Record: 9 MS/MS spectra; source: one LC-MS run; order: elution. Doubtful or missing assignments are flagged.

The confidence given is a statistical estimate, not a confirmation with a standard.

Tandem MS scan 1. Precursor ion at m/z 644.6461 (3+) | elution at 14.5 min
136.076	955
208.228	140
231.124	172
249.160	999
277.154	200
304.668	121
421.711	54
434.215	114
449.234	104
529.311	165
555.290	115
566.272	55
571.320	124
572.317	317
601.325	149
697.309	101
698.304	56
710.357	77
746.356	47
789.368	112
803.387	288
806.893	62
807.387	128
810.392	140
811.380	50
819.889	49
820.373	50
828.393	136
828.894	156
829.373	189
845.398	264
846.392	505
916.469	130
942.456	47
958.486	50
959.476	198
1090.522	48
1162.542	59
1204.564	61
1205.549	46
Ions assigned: y4 at 572.317, y6 +GC(cam) at 789.368, y7 +G at 846.392, y8 +L at 959.476, y9 +M at 1090.522, y10 +N at 1204.564, y14²⁺ at 828.393, b2 +YI at 277.154, b7²⁺ at 421.711, y4-NH3 at 555.290, y7-NH3 at 829.373, y8-NH3 at 942.456, y14-NH3²⁺ at 819.889, b6-H2O at 710.357, a2 at 249.160, imm. Y at 136.076, y14²⁺ iso1 at 828.894
Putative IDs:
  YIADKHNMLGGC(cam)PK(carb)ER - weak

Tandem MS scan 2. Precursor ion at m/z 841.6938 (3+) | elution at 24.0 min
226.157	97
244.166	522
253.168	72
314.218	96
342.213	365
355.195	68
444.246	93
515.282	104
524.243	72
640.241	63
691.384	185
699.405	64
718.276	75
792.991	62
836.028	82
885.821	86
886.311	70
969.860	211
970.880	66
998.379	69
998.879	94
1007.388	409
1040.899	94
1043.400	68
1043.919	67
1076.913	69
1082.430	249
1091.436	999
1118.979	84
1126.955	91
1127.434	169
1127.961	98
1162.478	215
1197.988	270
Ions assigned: y2 +PK at 244.166, y4 +AE at 444.246, y5 +A at 515.282, y7 +AL at 699.405, y17²⁺ at 1007.388, y19²⁺ +PA at 1091.436, y20²⁺ +A at 1126.955, y21²⁺ +A at 1162.478, y22²⁺ +A at 1197.988, b4 at 342.213, y2-H2O at 226.157, y3-H2O at 355.195, y17-H2O²⁺ at 998.379, y17-NH3²⁺ at 998.879, y19-H2O²⁺ at 1082.430, b3-H2O at 253.168, a4 at 314.218, parent-NH3³⁺ at 836.028
Putative IDs:
  KAAAPAPEEEMDEC(cam)EQALAAEPK with a calcium ion in place of two protons (+37.947 Da); the site is not settled - weak

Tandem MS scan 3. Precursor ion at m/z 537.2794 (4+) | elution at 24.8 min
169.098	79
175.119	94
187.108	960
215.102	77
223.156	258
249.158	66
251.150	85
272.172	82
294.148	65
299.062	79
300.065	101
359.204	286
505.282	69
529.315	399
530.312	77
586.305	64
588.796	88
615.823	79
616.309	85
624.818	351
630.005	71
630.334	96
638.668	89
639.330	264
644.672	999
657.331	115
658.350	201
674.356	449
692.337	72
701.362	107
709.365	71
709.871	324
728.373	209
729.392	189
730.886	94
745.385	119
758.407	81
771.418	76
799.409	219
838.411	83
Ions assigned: nothing assigned
Putative IDs: no confident match

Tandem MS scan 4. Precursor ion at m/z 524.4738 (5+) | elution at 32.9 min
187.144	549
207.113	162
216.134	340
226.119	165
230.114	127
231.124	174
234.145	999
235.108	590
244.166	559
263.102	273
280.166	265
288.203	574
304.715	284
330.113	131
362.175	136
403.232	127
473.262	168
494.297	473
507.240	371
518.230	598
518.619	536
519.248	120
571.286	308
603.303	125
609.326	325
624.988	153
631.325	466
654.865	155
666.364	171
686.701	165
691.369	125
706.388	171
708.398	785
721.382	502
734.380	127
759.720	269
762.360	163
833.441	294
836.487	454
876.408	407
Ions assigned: y2 +PK at 244.166, y5 +GGC(cam) at 518.230, y6 +L at 631.325, y7 +M at 762.360, y8 +N at 876.408, y9²⁺ +H at 507.240, y10²⁺ +K at 571.286, y16³⁺ at 624.988, a2 at 187.144
Putative IDs:
  LTQSMAIIRYIADKHNMLGGC(cam)PK picked at isotope +1 - strong
Mods: carbamidomethylation on C21; Cleavages seen: 8 of 22; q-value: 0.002; Source protein: Glutathione S-transferase class-mu 26 kDa isozyme (P08515); Species: Schistosoma japonicum

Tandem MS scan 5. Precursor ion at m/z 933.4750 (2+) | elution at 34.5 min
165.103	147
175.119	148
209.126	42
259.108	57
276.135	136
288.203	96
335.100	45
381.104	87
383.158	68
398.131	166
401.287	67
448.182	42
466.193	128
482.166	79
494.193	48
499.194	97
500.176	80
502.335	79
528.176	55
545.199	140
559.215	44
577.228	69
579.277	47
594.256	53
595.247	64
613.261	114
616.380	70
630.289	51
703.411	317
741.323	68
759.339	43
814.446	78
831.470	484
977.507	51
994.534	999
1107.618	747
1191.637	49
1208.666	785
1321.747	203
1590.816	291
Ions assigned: y1 +R at 175.119, y2 +L at 288.203, y3 +I at 401.287, y4 +T at 502.335, y5 +N at 616.380, y6 +S at 703.411, y7 +Q at 831.470, y8 +Y at 994.534, y9 +L at 1107.618, y10 +T at 1208.666, y11 +L at 1321.747, y14 +DGD(-h2o) at 1590.816, b2 +FQ at 276.135, b4 +DG at 448.182, b5 +D(-h2o) at 545.199, b7 +LT at 759.339, y7-NH3 at 814.446, y8-NH3 at 977.507, y10-NH3 at 1191.637, b2-NH3 at 259.108, b5-NH3 at 528.176, b7-H2O at 741.323, internal DGD(-h2o)L at 383.158, internal QDGD(-h2o) at 398.131
Putative IDs:
  FQDGD(-h2o)LTLYQSNTILR - moderate
  FQD(-h2o)GDLTLYQSNTILR - very weak
Same sequence; the site is what is uncertain.
Source protein: Glutathione S-transferase P (GSTP1, P09211); Species: Homo sapiens

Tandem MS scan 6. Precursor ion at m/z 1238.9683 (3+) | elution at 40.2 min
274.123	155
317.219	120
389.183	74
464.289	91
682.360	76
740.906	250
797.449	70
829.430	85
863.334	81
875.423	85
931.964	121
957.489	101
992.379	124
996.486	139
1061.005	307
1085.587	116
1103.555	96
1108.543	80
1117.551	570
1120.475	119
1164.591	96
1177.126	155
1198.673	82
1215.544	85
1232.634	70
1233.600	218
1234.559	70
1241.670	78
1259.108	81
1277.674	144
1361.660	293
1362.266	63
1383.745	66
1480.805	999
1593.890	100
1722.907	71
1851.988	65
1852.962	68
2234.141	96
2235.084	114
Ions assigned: y3 +LGK at 317.219, y4 +F at 464.289, y6 +SM at 682.360, y7 +F at 829.430, y8 +Q at 957.489, y9 +K at 1085.587, y10 +L at 1198.673, y12 +GQ at 1383.745, y13 +P at 1480.805, y13²⁺ at 740.906, y14 +L at 1593.890, y14²⁺ at 797.449, y16 +EE at 1851.988, y20²⁺ at 1177.126, b2 +LC(cam) at 274.123, b7 at 863.334, b8 +E at 992.379, b9 +K at 1120.475, b11 +LK at 1361.660, b14²⁺ +PQY at 875.423, b15²⁺ +L at 931.964, b16²⁺ +E at 996.486, b17²⁺ +E at 1061.005, b18²⁺ +L at 1117.551, b10-H2O at 1215.544, b18-H2O²⁺ at 1108.543, parent-H2O³⁺ at 1232.634, internal PQY at 389.183
Putative IDs:
  LC(cam)YSSDHEKLKPQYLEELPGQLKQFSMFLGK picked at isotope +1 - very strong
Mods: carbamidomethylation on C2; Cleavages seen: 18 of 30; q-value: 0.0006; Source protein: Glutathione S-transferase Mu 3 (GSTM3, P21266); Species: Homo sapiens

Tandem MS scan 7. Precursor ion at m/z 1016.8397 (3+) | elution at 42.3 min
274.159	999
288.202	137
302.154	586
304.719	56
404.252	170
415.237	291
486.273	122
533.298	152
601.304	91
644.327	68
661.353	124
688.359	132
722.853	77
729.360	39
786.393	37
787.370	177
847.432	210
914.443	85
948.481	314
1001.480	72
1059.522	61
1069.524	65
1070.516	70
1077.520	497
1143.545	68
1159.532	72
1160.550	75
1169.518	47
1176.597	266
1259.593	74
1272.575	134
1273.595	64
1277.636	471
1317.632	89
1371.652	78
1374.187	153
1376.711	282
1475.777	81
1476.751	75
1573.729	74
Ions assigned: y4 at 404.252, y5 +E at 533.298, y6 +Q at 661.353, y7 +W at 847.432, y8 +T at 948.481, y9 +E at 1077.520, y10 +V at 1176.597, y11 +T at 1277.636, y12 +V at 1376.711, y13 +V at 1475.777, y23²⁺ at 1317.632, y24²⁺ +L at 1374.187, b2 +(cam)-ML at 302.154, b3 +L at 415.237, b4 +A at 486.273, b5 +D at 601.304, b6 +Q at 729.360, b7 +G at 786.393, b8 +Q at 914.443, b9 +S at 1001.480, b12²⁺ +WKE at 722.853, b13 +E at 1573.729, b13²⁺ at 787.370, y6-NH3 at 644.327, y9-H2O at 1059.522, y22-NH3²⁺ at 1273.595, a2 at 274.159
Putative IDs:
  (cam)-MLLADQGQSWKEEVVTVETWQEGSLK - moderate
  M(cam)LLADQGQSWKEEVVTVETWQEGSLK - very weak
Same sequence; the site is what is uncertain.

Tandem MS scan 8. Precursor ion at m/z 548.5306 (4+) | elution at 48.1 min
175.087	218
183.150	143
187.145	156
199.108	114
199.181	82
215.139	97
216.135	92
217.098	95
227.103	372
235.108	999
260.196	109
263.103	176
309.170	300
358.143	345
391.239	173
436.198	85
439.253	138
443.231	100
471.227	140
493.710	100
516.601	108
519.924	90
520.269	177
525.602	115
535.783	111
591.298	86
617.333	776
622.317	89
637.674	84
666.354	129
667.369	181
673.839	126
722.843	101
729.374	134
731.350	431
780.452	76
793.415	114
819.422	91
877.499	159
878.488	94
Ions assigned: y2 +LK at 260.196, y3 +M at 391.239, y5 +PE at 617.333, y5²⁺ at 309.170, y12²⁺ at 729.374, y13²⁺ +K at 793.415, b2 +DF at 263.103, b8²⁺ at 493.710, b12²⁺ at 731.350, b13³⁺ +L at 525.602, b12-NH3²⁺ at 722.843, a2 at 235.108, internal TL-CO at 187.145, internal PE-CO at 199.108, internal TL at 215.139, internal SK at 216.135, internal PE at 227.103, internal PEM at 358.143, internal LPEM at 471.227
Putative IDs:
  DFETLKVDFLSKLPEMLK + a calcium ion in place of two protons (+37.947 Da) (site open) - weak

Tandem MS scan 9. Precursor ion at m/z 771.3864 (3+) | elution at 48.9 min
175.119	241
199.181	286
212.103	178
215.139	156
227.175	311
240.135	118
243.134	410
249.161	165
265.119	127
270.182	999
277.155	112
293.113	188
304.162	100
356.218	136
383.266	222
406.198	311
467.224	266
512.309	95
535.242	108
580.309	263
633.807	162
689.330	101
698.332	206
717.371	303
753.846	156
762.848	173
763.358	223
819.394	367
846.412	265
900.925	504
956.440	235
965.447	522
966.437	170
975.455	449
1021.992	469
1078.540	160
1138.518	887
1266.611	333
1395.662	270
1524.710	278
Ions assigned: y1 +R at 175.119, y2 +E at 304.162, y3 +Y at 467.224, y4 +L at 580.309, y5 +H at 717.371, y6 +E at 846.412, y7 +E at 975.455, y8 +Y at 1138.518, y9 +K at 1266.611, y9²⁺ at 633.807, y10 +E at 1395.662, y10²⁺ at 698.332, y11 +E at 1524.710, y11²⁺ at 762.848, y12²⁺ +L at 819.394, y13²⁺ +Y at 900.925, y14²⁺ +E at 965.447, y15²⁺ +L at 1021.992, y16²⁺ +L at 1078.540, b2 +(carb)-LL at 270.182, b3 +L at 383.266, b4 +E at 512.309, y10-H2O²⁺ at 689.330, y11-H2O²⁺ at 753.846, y14-H2O²⁺ at 956.440, internal LL-CO at 199.181, internal LE-CO at 215.139, internal LL at 227.175, internal LE at 243.134, internal YL-CO at 249.161, internal EY-CO at 265.119, internal YL at 277.155, internal EY at 293.113, internal LLE at 356.218, internal LEY at 406.198, internal EYLE at 535.242
Putative IDs:
  (carb)-LLLEYLEEKYEEHLYER - moderate

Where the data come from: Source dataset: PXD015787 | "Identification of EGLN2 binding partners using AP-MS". Origin (species): Homo sapiens. The study seeks substrates of the prolyl hydroxylase EglN2 in triple negative breast cancer by trapping enzyme-substrate complexes with DMOG (plus hypoxia) treatment. GST-control or GST-EglN2 pull-downs from HIF-1α-depleted breast cancer cells, under normoxia or hypoxia + DMOG, were analysed by LC-MS/MS to find binding partners. Experimental condition: material: cell lysate GST pull-down; extract: GST affinity purification, tryptic peptides. Proteins were subjected to digestion with trypsin. The instrument was Q Exactive, and the fragmentation method was HCD.